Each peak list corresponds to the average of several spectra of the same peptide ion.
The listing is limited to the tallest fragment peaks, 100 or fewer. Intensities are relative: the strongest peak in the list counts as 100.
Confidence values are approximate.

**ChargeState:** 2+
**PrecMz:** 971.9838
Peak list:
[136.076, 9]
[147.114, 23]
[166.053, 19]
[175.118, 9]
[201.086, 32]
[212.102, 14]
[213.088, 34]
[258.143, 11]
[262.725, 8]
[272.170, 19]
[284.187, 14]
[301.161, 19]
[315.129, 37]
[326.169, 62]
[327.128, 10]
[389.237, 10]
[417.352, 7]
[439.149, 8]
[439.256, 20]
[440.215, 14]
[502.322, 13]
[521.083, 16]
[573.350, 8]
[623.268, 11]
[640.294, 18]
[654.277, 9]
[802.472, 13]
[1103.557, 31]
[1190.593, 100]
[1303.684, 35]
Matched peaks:
y1	147.114
b2	201.086
int NP	212.102
int PD	213.088
y2-18	258.143
b3	315.129
int PDL	326.169
int NPD	327.128
y3	389.237
int PDLI	439.256
int NPDL	440.215
y4	502.322
y5	573.350
b6-17	623.268
b6	640.294
y8	802.472
y11	1103.557
y12	1190.593
y13	1303.684
Candidates: {"AENPDLISGEN(+0.98)SAAALLEK": "confident"}
PTMs: deamidation on N11
Calculated mass: 1941.9531 Da
Share of listed intensity explained: 78%
Bond coverage: 10 of 18

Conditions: Sample from Escherichia coli. Fragmentation = HCD.